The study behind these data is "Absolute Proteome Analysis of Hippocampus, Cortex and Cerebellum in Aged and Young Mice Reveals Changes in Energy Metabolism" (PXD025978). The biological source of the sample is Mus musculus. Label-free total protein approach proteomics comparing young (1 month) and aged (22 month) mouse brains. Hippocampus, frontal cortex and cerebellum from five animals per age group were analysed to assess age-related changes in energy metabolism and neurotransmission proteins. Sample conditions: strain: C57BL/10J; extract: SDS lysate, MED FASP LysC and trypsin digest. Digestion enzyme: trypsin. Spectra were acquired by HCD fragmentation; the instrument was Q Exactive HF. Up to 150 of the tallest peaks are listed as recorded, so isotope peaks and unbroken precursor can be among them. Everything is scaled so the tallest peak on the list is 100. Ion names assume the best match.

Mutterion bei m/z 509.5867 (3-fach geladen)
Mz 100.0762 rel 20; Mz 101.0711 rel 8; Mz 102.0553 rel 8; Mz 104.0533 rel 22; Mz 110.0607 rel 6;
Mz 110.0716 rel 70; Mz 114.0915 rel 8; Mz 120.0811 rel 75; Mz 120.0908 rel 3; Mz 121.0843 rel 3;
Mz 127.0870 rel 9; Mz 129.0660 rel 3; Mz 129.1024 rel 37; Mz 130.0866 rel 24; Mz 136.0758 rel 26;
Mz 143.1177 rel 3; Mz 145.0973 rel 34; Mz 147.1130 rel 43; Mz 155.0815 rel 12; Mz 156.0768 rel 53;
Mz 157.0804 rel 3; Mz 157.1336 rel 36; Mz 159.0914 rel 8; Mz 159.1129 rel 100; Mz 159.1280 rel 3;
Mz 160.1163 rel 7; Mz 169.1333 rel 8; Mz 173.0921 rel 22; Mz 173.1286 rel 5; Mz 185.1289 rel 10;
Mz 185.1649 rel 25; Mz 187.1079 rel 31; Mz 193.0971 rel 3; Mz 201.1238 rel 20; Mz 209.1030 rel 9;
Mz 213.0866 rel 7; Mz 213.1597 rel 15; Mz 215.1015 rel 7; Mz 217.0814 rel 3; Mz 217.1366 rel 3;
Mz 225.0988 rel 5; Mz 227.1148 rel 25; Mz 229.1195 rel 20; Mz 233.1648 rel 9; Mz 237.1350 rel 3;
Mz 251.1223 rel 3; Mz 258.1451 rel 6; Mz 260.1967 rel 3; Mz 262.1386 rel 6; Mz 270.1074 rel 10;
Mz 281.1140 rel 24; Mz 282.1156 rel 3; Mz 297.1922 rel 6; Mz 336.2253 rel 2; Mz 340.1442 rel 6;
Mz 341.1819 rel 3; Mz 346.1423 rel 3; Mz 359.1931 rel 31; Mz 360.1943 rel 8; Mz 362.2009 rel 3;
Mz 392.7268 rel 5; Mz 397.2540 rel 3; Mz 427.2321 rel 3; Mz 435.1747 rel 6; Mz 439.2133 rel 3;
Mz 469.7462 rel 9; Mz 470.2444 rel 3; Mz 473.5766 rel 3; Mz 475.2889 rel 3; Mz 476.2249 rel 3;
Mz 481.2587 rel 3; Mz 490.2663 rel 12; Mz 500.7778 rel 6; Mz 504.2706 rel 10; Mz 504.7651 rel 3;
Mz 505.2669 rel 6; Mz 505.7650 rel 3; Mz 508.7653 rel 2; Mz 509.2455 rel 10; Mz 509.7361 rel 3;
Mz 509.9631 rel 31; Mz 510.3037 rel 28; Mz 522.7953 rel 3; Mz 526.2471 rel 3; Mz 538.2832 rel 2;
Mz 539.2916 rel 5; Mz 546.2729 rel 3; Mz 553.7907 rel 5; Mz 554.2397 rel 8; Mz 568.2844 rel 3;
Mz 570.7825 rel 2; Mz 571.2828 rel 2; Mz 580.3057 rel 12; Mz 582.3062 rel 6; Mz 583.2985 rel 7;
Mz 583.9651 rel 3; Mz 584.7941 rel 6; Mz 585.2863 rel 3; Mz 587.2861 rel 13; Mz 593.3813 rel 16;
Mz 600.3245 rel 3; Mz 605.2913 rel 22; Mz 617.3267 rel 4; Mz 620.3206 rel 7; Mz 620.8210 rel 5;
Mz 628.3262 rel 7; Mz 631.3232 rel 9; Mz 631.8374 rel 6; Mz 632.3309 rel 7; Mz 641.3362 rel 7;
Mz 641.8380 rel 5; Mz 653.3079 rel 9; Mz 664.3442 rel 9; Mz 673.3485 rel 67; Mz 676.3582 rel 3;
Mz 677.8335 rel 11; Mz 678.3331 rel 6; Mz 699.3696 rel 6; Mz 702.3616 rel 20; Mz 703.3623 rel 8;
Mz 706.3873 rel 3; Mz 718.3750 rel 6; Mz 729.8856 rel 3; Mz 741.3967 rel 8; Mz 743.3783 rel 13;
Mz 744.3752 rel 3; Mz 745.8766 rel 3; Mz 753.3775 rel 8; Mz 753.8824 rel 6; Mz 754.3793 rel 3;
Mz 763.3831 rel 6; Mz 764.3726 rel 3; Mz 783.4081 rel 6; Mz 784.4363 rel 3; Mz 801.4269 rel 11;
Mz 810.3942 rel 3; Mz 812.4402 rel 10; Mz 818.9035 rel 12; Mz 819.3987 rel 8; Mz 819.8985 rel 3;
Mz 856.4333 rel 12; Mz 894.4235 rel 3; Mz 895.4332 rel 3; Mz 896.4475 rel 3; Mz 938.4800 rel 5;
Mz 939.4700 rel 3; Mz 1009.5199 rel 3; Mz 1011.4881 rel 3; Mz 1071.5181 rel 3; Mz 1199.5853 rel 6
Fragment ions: Imm-M 104.0533; Imm-H 110.0716; Imm-F 120.0811; Imm-F isotope 121.0843; a2 145.0973; b2-H2O 155.0815; y1 156.0768; y1 isotope 157.0804; b2 173.0921; y2-H2O 209.1030; y2 227.1148; b3-H2O 270.1074; internal MAH 340.1442; internal DVM 346.1423; y4 427.2321; internal VMAH 439.2133; y9++ 469.7462; y9++ isotope 470.2444; y10++ 505.2669; y10++ isotope 505.7650; y11++ 570.7825; y11++ isotope 571.2828; y12++ 620.3206; y12++ isotope 620.8210; y6 631.3232; y6 isotope 632.3309; y13++ 677.8335; y13++ isotope 678.3331; y7 702.3616; y7 isotope 703.3623; y8-H2O 783.4081; y8 801.4269; y9 938.4800; y10 1009.5199
Proposed sequence: ATDVMAHVAGFTVAH, almost certain
Modifications: none; Elemental formula: C67H103N19O20S; Error: +2.3 ppm; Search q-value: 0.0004; Taxon: Mus musculus; Specificity: one end was not made by the enzyme; Order not shown by the fragments: A1-T2, G10-F11, T12-V13